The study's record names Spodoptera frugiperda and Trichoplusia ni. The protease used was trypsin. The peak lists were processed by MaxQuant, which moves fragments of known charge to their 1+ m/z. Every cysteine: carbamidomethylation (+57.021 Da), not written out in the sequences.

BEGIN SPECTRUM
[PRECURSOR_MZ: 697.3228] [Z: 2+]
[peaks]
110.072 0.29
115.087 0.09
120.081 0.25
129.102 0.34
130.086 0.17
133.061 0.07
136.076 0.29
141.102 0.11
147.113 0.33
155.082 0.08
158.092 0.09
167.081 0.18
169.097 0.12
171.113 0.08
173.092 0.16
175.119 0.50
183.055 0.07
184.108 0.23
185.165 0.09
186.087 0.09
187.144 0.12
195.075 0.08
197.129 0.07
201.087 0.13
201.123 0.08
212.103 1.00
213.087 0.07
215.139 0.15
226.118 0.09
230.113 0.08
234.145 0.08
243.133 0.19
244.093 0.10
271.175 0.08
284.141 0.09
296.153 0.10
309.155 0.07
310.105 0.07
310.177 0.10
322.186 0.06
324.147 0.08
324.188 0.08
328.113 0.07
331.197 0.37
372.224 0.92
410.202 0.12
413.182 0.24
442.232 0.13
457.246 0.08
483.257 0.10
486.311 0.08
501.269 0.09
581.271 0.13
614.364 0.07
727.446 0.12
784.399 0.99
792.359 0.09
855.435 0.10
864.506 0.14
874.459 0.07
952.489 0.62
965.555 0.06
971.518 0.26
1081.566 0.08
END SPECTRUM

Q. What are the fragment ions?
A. 147.113: y1+ +K, 372.224: y4+ +PGA, 501.269: y5+ +E, 784.399: y7+ +PW, 855.435: y8+ +A, 952.489: y9+ +P, 328.113: b3+ +DDP, 129.102: y1-H2O+, 130.086: y1-NH3+, 201.123: y2-NH3+, 483.257: y5-H2O+, 310.105: b3-H2O+, 226.118: PGA internal, 309.155: PNP internal, 413.182: PWE internal, 581.271: PAPWE internal

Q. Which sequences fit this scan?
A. DDPNPAPWEPGAK, 0.99